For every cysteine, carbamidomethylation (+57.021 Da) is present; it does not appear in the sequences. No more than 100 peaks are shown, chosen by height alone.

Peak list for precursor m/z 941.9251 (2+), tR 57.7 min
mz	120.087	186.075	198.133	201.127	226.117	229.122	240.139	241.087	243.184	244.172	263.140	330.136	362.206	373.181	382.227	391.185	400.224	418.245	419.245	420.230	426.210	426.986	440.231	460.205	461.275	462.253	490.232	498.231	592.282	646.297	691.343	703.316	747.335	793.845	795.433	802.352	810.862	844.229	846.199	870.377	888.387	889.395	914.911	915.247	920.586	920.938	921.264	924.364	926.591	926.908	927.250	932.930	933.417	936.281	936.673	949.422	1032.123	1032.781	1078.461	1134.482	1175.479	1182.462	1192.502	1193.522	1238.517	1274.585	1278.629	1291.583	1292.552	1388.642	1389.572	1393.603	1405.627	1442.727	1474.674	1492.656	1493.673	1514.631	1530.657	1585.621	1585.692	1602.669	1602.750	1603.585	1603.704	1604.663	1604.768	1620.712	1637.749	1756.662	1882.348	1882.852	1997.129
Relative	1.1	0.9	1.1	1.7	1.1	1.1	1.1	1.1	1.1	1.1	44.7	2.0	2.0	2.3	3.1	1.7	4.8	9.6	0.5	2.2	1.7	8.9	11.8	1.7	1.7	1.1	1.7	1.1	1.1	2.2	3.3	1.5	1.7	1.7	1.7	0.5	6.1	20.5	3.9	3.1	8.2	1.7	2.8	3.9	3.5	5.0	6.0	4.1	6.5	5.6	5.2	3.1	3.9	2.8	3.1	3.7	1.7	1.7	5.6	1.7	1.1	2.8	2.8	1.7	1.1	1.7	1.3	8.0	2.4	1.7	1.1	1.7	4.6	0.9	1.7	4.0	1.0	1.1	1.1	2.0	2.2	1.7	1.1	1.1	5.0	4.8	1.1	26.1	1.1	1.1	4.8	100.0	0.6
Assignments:
1882.85	p
263.14	y2
1620.71	b15
1291.58	b12
810.86	b15^2
1078.46	b10
1603.70	b15-NH3
1405.63	b13
1492.66	b14
933.42	p-NH3^2
949.42	b9
691.34	y6
932.93	p-H2O^2
1192.50	b11
646.30	b12^2
460.21	internal TKDD
490.23	b5
1274.59	y11-H2O
1393.60	y12
703.32	b13^2
592.28	y5
1175.48	b11-NH3
802.35	b15-NH3^2
ID: GGLDFTKDDENVNSQPF
P(correct): 0.99
Monoisotopic mass: 1881.8381 Da
Precursor error: -1.3 ppm
Matched intensity: 54%
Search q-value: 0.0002
Residues whose order the peaks leave open: G1-F5, T6-D9, P16-F17

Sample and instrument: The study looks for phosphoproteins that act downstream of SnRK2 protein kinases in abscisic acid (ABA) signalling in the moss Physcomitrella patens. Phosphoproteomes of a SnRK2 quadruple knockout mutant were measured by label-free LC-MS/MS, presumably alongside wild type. Recorded for this sample: organism: Physcomitrella patens. The sample was digested using trypsin. MS/MS acquired on TripleTOF 5600.